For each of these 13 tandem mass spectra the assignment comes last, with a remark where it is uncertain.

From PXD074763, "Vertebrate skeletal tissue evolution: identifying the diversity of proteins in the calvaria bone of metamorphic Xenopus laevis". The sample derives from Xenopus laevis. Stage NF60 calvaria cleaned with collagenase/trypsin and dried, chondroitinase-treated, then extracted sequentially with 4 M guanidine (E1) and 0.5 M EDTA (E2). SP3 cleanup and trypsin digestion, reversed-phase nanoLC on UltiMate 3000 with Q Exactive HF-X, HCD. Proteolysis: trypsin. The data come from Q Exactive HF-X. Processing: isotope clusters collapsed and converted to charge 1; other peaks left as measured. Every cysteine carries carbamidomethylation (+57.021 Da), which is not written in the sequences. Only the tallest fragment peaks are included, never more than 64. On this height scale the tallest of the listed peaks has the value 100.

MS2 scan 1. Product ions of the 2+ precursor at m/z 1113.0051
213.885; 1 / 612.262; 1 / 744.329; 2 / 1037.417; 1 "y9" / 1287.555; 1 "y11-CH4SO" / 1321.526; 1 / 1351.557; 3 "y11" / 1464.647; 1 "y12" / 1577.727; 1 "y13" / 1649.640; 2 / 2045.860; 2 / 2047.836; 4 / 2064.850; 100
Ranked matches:
1. TTSSDGVILWQGM[Oxidation]EENEQGK [0.60]
2. something else [0.40]

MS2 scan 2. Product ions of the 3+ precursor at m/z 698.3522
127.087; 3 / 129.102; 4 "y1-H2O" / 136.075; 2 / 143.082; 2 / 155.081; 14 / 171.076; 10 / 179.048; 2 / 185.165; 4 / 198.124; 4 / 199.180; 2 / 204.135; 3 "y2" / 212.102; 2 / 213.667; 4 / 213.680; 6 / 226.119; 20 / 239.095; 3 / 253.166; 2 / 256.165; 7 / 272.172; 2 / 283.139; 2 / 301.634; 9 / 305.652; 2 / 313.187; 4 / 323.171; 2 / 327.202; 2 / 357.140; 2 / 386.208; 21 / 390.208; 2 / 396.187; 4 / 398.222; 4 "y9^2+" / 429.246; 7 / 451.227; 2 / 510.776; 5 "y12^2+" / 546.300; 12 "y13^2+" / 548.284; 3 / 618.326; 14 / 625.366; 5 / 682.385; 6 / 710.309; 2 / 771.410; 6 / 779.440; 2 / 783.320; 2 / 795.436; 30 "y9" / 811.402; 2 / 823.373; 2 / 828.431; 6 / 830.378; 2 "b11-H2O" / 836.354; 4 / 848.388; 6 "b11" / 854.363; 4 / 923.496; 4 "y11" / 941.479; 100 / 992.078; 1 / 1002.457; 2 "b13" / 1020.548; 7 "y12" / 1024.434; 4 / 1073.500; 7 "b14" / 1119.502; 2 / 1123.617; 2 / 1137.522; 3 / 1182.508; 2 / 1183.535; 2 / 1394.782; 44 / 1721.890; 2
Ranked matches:
1. GEGGPAGPPGAPGAPGAPGPVGPSGK [0.60]
2. something else [0.40]

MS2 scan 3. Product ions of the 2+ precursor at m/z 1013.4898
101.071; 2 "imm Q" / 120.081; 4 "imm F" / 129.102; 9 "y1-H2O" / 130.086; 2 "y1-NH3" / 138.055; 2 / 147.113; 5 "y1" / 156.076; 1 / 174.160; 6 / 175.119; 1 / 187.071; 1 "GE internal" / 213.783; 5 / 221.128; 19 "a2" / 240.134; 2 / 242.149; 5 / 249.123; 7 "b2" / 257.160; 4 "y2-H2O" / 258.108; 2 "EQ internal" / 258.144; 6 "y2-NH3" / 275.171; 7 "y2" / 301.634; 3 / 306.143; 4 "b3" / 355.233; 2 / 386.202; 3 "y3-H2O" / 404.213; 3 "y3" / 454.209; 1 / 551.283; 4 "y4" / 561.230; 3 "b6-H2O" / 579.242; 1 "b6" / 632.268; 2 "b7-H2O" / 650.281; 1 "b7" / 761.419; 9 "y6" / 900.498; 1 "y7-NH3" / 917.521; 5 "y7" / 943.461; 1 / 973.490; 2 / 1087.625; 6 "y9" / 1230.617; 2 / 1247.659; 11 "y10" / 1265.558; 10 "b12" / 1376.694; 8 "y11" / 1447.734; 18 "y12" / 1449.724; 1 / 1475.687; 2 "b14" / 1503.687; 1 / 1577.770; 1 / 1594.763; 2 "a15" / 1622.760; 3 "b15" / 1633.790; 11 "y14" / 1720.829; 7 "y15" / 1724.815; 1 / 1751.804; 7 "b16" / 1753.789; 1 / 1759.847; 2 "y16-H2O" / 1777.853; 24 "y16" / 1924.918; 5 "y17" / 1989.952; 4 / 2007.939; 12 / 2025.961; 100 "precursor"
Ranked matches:
1. TFGSGEAECGLRPLFEQK [0.99]
Calculated monoisotopic mass: 2024.9626 Da

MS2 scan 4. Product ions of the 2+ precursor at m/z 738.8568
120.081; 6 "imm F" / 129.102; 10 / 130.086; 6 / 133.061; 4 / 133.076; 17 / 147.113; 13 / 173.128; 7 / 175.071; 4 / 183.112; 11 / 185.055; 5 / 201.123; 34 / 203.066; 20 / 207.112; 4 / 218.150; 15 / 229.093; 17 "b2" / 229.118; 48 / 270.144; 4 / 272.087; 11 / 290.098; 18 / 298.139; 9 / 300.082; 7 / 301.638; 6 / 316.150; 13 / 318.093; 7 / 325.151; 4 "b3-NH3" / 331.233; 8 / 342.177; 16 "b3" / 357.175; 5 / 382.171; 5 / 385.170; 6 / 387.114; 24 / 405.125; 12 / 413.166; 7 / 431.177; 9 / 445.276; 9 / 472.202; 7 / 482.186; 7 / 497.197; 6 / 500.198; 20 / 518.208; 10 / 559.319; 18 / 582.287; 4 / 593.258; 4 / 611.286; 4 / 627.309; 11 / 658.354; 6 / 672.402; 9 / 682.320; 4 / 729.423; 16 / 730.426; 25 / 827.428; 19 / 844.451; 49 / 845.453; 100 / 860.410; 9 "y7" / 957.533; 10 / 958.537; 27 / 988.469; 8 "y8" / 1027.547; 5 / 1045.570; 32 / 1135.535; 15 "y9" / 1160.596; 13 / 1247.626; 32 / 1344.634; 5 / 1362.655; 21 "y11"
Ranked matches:
1. NNLFQAEIEENR [0.90]
Calculated monoisotopic mass: 1475.7005 Da

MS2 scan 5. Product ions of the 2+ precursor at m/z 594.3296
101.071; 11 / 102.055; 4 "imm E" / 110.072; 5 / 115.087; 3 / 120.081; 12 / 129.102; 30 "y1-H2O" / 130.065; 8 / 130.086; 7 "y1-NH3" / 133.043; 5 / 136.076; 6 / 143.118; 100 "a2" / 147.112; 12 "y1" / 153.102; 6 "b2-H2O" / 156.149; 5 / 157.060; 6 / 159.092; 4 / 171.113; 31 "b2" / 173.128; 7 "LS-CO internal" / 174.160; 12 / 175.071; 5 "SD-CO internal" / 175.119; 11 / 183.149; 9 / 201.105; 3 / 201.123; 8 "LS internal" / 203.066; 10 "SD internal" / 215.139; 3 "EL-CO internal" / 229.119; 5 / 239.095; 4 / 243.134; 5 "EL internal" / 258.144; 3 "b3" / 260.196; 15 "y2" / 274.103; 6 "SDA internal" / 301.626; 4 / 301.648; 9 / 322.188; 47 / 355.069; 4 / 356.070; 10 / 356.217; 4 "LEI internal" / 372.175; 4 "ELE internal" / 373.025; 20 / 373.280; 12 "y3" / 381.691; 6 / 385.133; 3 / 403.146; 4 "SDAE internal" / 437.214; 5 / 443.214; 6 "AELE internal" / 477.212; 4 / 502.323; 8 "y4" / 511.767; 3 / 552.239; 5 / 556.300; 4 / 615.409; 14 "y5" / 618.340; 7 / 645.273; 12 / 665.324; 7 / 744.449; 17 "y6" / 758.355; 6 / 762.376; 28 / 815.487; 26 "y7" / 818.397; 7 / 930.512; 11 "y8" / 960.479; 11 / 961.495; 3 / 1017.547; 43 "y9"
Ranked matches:
1. GLSDAELEILK [0.99]
Calculated monoisotopic mass: 1186.6445 Da

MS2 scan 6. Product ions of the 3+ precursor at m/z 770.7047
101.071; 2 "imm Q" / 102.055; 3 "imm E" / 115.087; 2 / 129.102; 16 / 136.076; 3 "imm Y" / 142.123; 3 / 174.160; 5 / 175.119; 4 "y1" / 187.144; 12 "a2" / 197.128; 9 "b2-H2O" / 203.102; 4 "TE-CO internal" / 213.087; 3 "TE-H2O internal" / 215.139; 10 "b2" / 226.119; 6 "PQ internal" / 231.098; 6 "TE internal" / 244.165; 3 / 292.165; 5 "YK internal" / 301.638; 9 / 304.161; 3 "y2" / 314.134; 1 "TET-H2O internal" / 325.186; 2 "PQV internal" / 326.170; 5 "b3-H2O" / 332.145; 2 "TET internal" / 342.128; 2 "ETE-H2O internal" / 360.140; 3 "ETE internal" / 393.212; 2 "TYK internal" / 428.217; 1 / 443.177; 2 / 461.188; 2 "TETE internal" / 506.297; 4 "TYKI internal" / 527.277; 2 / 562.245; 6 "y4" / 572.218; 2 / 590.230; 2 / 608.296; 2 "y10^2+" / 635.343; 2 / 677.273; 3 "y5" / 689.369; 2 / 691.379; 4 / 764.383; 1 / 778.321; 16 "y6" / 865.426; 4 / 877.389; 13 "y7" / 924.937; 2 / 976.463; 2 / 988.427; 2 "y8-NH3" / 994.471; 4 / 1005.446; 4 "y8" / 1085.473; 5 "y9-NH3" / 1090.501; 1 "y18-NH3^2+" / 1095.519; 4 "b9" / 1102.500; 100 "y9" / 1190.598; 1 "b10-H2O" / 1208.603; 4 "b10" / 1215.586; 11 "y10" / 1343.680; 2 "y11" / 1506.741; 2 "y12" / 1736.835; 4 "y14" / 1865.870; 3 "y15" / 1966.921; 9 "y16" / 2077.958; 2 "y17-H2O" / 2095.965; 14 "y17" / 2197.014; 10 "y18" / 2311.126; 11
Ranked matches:
1. ITETEETYKIPQVTDEEER [0.99]
Calculated monoisotopic mass: 2309.0911 Da

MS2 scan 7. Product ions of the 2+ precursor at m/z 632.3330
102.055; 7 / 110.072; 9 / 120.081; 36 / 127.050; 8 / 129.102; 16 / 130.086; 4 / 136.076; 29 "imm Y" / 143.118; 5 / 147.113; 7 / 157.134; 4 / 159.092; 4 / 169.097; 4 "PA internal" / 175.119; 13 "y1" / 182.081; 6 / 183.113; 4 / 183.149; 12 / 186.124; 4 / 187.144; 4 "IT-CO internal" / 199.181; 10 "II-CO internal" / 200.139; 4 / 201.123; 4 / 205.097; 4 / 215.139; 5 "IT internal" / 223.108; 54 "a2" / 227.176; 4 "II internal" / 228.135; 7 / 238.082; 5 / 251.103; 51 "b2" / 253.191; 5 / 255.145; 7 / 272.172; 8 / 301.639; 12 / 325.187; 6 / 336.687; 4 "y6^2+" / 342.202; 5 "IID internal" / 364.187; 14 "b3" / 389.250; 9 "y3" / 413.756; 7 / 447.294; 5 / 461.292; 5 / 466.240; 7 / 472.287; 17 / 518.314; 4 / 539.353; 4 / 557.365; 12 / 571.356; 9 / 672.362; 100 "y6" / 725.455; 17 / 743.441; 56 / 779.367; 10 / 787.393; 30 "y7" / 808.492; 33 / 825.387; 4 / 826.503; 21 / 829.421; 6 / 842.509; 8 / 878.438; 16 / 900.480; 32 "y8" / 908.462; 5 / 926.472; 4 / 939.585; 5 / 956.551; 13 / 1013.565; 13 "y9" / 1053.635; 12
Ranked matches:
1. SYIIDPADITR [0.99]
Calculated monoisotopic mass: 1262.6507 Da

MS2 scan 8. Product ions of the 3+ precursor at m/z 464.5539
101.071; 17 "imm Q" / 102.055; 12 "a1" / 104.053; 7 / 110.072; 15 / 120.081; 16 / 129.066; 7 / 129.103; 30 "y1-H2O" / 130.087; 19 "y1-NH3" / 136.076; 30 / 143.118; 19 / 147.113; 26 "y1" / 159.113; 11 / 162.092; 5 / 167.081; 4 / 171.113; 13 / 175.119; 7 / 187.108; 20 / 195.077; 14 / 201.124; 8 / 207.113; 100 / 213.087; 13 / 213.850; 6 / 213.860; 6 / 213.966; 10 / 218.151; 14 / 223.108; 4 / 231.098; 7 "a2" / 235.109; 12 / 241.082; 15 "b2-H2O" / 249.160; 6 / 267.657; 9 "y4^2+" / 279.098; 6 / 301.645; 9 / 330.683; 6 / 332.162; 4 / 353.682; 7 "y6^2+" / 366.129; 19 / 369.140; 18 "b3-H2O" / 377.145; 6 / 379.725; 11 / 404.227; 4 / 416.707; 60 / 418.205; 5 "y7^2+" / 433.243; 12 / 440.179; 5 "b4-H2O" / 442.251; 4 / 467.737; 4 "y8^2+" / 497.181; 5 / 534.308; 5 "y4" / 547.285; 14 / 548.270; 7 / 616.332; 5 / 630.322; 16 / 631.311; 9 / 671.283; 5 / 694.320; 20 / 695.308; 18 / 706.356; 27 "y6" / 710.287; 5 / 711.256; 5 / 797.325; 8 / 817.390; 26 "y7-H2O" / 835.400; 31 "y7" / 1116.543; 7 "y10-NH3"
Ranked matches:
1. EEQAVEGDCKVK [0.90]
Calculated monoisotopic mass: 1390.6398 Da

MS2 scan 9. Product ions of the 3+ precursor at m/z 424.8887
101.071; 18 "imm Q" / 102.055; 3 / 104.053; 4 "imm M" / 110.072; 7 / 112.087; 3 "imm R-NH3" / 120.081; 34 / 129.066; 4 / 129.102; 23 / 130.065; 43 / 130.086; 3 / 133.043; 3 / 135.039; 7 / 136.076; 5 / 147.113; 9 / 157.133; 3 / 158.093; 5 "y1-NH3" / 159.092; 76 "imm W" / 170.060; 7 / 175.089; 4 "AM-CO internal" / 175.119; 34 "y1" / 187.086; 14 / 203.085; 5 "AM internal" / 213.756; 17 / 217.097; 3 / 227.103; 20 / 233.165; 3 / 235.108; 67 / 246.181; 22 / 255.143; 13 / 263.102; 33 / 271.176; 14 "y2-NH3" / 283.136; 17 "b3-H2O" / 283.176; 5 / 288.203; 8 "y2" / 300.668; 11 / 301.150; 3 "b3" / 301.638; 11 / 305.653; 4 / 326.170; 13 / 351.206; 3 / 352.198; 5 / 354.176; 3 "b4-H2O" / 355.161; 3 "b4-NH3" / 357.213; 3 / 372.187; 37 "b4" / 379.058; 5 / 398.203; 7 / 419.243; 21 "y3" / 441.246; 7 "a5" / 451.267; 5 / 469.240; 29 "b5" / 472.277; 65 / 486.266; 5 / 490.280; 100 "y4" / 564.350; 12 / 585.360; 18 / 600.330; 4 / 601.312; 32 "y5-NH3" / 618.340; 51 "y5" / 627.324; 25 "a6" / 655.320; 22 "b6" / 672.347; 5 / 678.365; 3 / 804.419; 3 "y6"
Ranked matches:
1. KGDAPWQAMLR [0.99]
Calculated monoisotopic mass: 1271.6445 Da

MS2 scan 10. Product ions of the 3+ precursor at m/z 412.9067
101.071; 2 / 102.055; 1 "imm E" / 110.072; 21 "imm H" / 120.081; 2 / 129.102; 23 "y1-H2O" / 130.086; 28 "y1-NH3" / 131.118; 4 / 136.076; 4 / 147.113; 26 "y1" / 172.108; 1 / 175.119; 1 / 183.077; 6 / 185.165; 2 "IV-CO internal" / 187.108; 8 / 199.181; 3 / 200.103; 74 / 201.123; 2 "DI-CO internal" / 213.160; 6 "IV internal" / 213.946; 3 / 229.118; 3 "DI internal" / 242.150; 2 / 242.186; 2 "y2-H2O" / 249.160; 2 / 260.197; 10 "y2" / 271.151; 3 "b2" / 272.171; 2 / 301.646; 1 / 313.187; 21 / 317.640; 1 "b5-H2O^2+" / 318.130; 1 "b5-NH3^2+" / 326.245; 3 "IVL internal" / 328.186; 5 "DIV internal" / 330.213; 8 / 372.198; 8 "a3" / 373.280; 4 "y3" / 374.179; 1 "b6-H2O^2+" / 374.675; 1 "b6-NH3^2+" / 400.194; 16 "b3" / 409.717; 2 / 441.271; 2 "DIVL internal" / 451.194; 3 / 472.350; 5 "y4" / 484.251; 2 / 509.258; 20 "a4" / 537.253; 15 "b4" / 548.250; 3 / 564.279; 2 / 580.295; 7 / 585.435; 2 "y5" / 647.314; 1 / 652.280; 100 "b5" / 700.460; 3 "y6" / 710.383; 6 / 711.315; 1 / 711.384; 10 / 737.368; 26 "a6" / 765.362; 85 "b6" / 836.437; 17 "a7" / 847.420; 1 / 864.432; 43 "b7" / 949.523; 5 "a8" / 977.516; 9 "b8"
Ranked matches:
1. RNEHDIVLIK [0.99]
Calculated monoisotopic mass: 1235.6986 Da

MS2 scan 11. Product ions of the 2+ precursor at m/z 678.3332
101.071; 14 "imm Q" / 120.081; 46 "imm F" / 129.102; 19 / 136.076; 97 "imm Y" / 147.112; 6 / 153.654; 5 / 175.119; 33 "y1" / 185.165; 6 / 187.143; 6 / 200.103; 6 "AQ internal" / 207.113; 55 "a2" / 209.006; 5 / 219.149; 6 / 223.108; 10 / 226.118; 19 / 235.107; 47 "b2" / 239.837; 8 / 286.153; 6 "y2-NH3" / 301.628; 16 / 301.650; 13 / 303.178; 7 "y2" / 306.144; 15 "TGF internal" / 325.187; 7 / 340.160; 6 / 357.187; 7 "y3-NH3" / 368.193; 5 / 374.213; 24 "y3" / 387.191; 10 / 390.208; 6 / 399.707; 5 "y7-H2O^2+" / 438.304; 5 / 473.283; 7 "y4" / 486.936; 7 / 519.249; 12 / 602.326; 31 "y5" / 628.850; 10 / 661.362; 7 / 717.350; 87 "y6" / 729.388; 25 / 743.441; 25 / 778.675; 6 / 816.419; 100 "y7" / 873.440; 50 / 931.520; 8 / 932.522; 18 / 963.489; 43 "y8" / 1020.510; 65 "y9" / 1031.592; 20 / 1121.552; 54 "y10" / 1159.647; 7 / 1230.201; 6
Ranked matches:
1. YATGFVDEVAQR [0.99]
Calculated monoisotopic mass: 1354.6517 Da

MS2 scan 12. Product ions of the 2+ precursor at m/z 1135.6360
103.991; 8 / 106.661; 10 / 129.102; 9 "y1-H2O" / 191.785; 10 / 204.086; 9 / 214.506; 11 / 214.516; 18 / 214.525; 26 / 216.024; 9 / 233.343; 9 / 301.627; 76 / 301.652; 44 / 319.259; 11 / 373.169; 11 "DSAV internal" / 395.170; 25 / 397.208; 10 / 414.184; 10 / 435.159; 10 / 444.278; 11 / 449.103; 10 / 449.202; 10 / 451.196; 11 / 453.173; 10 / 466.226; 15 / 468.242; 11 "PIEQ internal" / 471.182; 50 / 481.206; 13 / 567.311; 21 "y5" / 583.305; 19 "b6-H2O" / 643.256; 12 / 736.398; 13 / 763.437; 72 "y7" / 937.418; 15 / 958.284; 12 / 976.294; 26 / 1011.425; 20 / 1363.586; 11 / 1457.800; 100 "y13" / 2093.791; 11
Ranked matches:
1. TIIDSAVLPIEQQVPVYGLSK [0.60]
2. something else [0.40]

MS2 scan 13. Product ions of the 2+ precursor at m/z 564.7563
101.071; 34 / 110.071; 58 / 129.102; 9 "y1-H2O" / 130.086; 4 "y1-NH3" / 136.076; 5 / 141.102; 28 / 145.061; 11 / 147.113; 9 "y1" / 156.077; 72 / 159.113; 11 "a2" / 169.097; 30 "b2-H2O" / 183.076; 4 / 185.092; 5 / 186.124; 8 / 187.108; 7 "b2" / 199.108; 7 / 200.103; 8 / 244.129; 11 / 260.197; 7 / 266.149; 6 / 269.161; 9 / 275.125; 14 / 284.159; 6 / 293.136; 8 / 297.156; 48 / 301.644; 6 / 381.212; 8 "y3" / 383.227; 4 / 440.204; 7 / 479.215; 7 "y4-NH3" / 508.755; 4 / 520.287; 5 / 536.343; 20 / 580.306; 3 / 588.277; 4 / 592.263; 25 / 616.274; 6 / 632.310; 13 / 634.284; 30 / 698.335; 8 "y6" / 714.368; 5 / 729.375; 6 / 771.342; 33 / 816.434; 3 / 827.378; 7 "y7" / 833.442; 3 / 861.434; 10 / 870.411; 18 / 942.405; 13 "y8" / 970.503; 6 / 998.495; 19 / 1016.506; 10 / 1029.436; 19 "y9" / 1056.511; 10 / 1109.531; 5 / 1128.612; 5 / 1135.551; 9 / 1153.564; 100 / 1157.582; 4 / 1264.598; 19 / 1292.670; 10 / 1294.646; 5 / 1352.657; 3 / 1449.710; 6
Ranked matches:
1. VSDETTDSFK [0.90]
Calculated monoisotopic mass: 1127.4982 Da